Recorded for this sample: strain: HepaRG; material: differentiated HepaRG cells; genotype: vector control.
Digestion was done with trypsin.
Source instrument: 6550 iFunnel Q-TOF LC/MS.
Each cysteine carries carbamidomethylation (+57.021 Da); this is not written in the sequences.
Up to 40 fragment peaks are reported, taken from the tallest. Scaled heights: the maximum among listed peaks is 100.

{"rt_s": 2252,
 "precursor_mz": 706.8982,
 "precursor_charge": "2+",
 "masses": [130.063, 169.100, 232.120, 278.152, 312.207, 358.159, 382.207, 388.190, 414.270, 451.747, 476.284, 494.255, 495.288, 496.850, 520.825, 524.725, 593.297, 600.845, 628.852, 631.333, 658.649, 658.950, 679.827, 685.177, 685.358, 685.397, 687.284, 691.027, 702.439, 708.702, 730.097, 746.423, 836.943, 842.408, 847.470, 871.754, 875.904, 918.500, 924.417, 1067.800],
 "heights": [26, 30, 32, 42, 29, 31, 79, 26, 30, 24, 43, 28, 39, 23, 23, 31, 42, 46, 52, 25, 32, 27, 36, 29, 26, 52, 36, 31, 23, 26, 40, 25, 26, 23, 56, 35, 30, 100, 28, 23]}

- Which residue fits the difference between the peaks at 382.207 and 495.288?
  For a gap of 113.081, the match is leucine or isoleucine (L/I), with residue mass 113.084.

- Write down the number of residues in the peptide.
  A total of 14 residues.

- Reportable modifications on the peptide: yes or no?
  Yes. What should be reported: carbamylation on the N-terminus.

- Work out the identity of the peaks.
  y2 278.15 | b4 382.21 | y4 476.28 | b5 495.29 | y13^2+ 628.85 | y7 746.42 | y8 847.47 | y9 918.50

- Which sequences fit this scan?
  [+43.0058]-LGPALATGNVVVMK [good, 90%]

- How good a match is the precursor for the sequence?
  The m/z should be 706.9001 in theory, so the error is -2.7 ppm.